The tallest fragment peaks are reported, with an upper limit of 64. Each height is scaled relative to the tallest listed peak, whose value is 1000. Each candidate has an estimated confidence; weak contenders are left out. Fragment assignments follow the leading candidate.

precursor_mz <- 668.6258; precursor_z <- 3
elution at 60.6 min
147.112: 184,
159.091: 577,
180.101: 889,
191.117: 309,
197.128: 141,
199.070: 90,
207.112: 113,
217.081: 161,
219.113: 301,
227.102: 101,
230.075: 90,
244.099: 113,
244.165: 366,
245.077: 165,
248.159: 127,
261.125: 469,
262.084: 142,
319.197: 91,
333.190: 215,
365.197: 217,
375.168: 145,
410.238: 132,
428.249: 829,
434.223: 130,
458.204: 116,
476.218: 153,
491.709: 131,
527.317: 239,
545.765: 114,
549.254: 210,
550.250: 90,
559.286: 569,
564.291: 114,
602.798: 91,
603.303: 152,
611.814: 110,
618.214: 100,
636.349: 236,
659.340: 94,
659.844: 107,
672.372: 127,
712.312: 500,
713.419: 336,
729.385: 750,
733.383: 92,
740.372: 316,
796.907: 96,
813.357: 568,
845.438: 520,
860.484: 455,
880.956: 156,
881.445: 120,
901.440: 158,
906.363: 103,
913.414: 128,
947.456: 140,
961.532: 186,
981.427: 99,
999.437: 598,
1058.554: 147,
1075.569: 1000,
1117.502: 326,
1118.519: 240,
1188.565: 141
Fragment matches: 147.112 -> y1 | 248.159 -> y2 | 319.197 -> y3 | 434.223 -> y4 | 549.254 -> y5 | 712.312 -> y6 | 813.357 -> y7 | 999.437 -> y8 | 906.363 -> b9 | 981.427 -> y8-H2O | 491.709 -> y8-NH3++ | 618.214 -> b6-NH3 | 207.112 -> a2 | 458.204 -> int. DGVW | 159.091 -> imm. W
Interpretation: YANDNGVDGVWTYDDATK [99%]
Monoisotopic mass: 2002.8545 Da
Error: +0.6 ppm
Bond coverage: 9 of 17
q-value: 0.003
Observed mass: 2002.856 Da
Residues whose order the peaks leave open: Y1-G9

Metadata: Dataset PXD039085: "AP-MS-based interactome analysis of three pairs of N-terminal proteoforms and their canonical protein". The sample was obtained from Homo sapiens. Experimental condition: strain: HEK293T; material: cells (anti-FLAG pull-down from lysate); treatment: bait PAIP1-FLAG canonical (full-length). The sample was digested using trypsin. Instrument: Q Exactive HF, HCD.